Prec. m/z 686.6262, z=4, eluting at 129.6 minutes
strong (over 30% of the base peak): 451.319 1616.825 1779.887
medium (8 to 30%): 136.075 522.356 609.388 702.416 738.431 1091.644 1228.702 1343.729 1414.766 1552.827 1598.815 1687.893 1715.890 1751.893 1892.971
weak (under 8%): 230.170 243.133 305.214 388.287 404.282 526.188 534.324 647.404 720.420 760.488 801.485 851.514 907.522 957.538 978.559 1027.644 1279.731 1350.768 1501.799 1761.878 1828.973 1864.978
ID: [TMTpro]-AGTLIM[Oxidation]ALHDASDYLLESAK[TMTpro]
Estimated probability: 99%
Chemical formula: C109[13C]14H201N25[15N]4O38S; Theoretical neutral mass: 2742.4759 Da; Precursor error: -0.1 ppm; Bond coverage: 17 of 19; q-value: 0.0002; Protein match: Ceramide synthase 2 (Cers2, Q924Z4); Protein positions: 231-250; Species: Mus musculus; Order not shown by the fragments: A1-T3
Marked peaks: 451.319 y1 | 522.356 y2 | 609.388 y3 | 738.431 y4 | 851.514 y5 | 534.324 b3 | 647.404 b4 | 760.488 b5 | 907.522 b6 | 978.559 b7 | 1091.644 b8 | 1228.702 b9 | 1343.729 b10 | 1414.766 b11 | 1501.799 b12 | 1616.825 b13 | 1779.887 b14 | 1892.971 b15 | 720.420 y4-H2O | 1027.644 b8-CH4SO | 1279.731 b10-CH4SO | 1350.768 b11-CH4SO | 1552.827 b13-CH4SO | 1598.815 b13-H2O | 1715.890 b14-CH4SO | 1761.878 b14-H2O | 1828.973 b15-CH4SO | 1751.893 a14 | 1864.978 a15 | 243.133 int. LE | 136.075 Y immonium | 305.214 intact tag

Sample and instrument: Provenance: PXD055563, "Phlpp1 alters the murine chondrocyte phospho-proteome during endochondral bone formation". The sample material stems from Mus musculus. Recorded for this sample: material: chondrocytes; extract: total protein (unenriched); fraction: 03. enzyme=trypsin. Spectra were acquired on Orbitrap Fusion Lumos.